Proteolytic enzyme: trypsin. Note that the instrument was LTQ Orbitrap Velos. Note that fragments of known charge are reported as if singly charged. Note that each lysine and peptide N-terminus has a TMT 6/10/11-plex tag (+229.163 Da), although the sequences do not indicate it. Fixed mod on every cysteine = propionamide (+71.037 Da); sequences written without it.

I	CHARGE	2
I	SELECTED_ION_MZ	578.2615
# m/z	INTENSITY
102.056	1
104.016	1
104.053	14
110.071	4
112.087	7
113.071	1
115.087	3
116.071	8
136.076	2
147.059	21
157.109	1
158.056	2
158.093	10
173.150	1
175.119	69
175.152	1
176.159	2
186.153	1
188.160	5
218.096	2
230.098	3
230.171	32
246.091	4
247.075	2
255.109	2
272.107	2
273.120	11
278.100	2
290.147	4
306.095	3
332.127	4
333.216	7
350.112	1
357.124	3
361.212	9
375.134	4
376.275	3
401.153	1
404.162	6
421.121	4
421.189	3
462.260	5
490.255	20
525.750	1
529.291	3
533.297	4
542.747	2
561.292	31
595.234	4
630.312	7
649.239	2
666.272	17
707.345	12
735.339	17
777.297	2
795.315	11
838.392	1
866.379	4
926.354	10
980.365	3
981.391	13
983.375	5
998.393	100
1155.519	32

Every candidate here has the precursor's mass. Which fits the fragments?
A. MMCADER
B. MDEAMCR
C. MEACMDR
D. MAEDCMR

C fits best.

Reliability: confident
Annotation: Imm-E at 102.056; Imm-M at 104.053; Imm-R-NH3 at 112.087; y1-H2O at 157.109; y1-NH3 at 158.093; y1 at 175.119; int. AC-CO at 218.096; intact tag at 230.171; int. AC at 246.091; int. MD at 247.075; y2-NH3 at 273.120; int. CM-CO at 278.100; y2 at 290.147; int. CM at 306.095; a1 at 333.216; int. EAC-H2O at 357.124; b1 at 361.212; int. EAC at 375.134; y3-NH3 at 404.162; int. CMD at 421.121; y3 at 421.189; a2 at 462.260; b2 at 490.255; a3 at 533.297; b3 at 561.292; y4 at 595.234; y5-NH3 at 649.239; y5 at 666.272; a4 at 707.345; b4 at 735.339; y6-H2O at 777.297; y6 at 795.315; b5 at 866.379; precursor at 1155.519